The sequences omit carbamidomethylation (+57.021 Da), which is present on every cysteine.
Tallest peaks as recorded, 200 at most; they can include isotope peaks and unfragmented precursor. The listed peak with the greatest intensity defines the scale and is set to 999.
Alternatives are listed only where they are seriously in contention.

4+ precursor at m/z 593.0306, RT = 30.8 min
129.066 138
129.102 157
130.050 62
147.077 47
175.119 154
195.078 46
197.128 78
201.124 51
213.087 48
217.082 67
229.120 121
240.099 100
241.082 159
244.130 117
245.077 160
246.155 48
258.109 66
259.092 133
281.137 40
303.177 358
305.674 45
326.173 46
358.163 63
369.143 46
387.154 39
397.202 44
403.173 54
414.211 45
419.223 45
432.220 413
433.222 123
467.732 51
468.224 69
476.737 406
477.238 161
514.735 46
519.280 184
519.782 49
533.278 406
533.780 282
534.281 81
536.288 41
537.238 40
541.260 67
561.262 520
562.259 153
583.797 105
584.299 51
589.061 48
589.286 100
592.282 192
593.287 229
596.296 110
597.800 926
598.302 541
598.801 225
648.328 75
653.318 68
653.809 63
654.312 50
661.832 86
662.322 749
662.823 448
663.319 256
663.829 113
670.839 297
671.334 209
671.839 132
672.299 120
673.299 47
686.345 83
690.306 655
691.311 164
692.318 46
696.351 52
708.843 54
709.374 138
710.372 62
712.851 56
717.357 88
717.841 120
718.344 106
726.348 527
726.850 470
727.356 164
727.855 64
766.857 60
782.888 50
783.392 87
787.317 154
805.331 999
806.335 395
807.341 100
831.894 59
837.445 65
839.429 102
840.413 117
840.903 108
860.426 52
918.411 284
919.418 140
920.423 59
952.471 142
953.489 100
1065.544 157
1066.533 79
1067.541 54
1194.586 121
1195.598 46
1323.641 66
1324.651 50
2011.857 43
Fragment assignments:
y1 +R	175.119
y2 +A	246.155
y3 +G	303.177
y4 +E	432.220
y5 +E	561.262
y5^2	281.137
y6 +E	690.306
y7 +D	805.331
y7^2	403.173
y8 +L	918.411
b5	596.296
b6 +I	709.374
b7 +Q	837.445
b7^2	419.223
b8 +D	952.471
b8^2	476.737
b9 +L	1065.544
b9^2	533.278
b10 +E	1194.586
b10^2	597.800
b11 +E	1323.641
b11^2	662.322
b12^2 +Q	726.348
b13^2 +L	782.888
b14^2 +D	840.413
y4-H2O	414.211
y6-H2O	672.299
y7-H2O	787.317
y9-H2O^2	514.735
b8-H2O^2	467.732
b8-NH3^2	468.224
b10-NH3^2	589.286
b11-H2O^2	653.318
b11-NH3^2	653.809
b12-H2O^2	717.357
b12-NH3^2	717.841
b14-NH3^2	831.894
GA internal	129.066
DL-CO internal	201.124
DE-CO internal	217.082
DL internal	229.120
EQ-H2O internal	240.099
EE-H2O internal	241.082
DE internal	245.077
EQ internal	258.109
EE internal	259.092
DLE internal	358.163
EEQ-H2O internal	369.143
EEQ internal	387.154
y4 iso1	433.222
b8^2 iso1	477.238
b9^2 iso1	533.780
b9^2 iso2	534.281
b10^2 iso1	598.302
b10^2 iso2	598.801
b11-NH3^2 iso1	654.312
b11^2 iso1	662.823
b11^2 iso2	663.319
y6-H2O iso1	673.299
y6 iso1	691.311
y6 iso2	692.318
b6 iso1	710.372
b12-NH3^2 iso1	718.344
b12^2 iso1	726.850
b12^2 iso2	727.356
b12^2 iso3	727.855
b13^2 iso1	783.392
y7 iso1	806.335
y7 iso2	807.341
y8 iso1	919.418
y8 iso2	920.423
b10 iso1	1195.598
b11 iso1	1324.651
Hits: {"KMQAHIQDLEEQLDEEEGAR": "99%"}
PTMs: none | Chemical formula: C97H157N29O38S | Calculated mass: 2368.0965 Da | Share of listed intensity explained: 79% | Source protein: Myosin-10 (MYH10, P35580) | Position in protein: 947-966 | Taxon: Homo sapiens | Neutral mass: 2368.093 Da | Order not shown by the fragments: K1-H5

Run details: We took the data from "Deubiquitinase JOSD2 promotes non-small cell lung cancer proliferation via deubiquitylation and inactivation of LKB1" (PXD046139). The sample was sourced from Homo sapiens. The sample: material: cell lysate affinity pull-down. Enzyme used for proteolysis: trypsin. Instrument and fragmentation method: Q Exactive Plus, HCD.